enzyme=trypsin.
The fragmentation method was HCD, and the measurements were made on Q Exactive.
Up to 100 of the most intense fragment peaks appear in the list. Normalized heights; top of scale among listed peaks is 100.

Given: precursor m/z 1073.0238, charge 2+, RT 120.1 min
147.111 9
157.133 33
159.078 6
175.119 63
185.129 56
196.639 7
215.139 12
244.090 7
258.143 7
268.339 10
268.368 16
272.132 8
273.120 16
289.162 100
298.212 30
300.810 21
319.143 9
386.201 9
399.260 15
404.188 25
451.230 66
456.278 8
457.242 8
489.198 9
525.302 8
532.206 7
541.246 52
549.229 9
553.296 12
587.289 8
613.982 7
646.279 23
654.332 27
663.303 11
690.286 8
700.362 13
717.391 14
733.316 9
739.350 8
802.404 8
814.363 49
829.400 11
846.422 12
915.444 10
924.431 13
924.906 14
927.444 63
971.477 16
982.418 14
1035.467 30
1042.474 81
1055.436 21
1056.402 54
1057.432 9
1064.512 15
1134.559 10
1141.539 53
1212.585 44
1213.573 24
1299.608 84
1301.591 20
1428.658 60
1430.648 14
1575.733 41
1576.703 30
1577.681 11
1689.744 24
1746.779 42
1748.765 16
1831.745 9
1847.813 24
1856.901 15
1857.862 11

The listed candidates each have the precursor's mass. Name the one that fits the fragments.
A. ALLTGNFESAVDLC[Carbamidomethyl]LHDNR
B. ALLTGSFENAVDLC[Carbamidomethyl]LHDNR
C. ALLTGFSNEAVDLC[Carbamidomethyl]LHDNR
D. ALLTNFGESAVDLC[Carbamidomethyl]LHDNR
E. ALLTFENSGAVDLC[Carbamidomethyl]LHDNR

ALLTGNFESAVDLC[Carbamidomethyl]LHDNR (A). Matches (b and y ions) = 24 for A, 19 for B, 19 for C, 21 for D and 17 for E.

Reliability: 0.99
Peak labels: 157.133 -> a2, 159.078 -> int TG, 175.119 -> y1, 185.129 -> b2, 215.139 -> int LT, 258.143 -> int SAV, 272.132 -> y2-NH3, 273.120 -> int TGN, 289.162 -> y2, 298.212 -> b3, 319.143 -> int GNF, 386.201 -> int LTGN, 399.260 -> b4, 404.188 -> y3, 456.278 -> b5, 541.246 -> y4, 553.296 -> b6-NH3, 654.332 -> y5, 700.362 -> b7-NH3, 717.391 -> b7, 814.363 -> y6, 829.400 -> b8-NH3, 846.422 -> b8, 915.444 -> b9-H2O, 924.431 -> y16^2, 927.444 -> y7, 1042.474 -> y8, 1064.512 -> precursor-NH3^2, 1141.539 -> y9, 1212.585 -> y10, 1299.608 -> y11, 1428.658 -> y12, 1575.733 -> y13, 1689.744 -> y14, 1746.779 -> y15, 1847.813 -> y16, 1856.901 -> b17